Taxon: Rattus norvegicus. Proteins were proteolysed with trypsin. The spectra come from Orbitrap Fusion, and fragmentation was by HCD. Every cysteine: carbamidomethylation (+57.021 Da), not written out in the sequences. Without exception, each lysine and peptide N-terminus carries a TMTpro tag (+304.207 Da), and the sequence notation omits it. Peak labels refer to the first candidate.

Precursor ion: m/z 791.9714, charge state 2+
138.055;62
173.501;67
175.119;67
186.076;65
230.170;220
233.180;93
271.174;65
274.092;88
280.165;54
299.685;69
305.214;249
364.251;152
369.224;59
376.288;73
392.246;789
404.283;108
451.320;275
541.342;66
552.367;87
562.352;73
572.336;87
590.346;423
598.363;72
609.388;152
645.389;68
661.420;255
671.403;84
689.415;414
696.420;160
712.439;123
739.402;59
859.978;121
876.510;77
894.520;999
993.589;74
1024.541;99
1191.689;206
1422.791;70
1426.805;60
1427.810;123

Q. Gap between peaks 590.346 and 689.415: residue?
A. The difference is 99.069, which corresponds to valine (V), residue mass 99.068.

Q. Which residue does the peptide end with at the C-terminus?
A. Lysine (K)

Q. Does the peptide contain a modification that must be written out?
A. No.

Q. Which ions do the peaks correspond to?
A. {"451.320": "y1", "552.367": "y2", "609.388": "y3", "696.420": "y4", "894.520": "y6", "993.589": "y7", "1191.689": "y9", "392.246": "b1", "590.346": "b3", "689.415": "b4", "876.510": "y6-H2O", "572.336": "b3-H2O", "671.403": "b4-H2O", "364.251": "a1", "562.352": "a3", "661.420": "a4", "305.214": "cleaved tag"}

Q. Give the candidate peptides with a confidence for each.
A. SPTVPTSGTK
ID confidence: 99%

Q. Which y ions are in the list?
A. y1, y2, y3, y4, y6, y7 and y9.

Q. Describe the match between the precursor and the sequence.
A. Calc. m/z 791.9684, error +3.7 ppm.

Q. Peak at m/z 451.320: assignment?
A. m/z 451.320 is identified as y1, representing the last residue (K), charge 1+.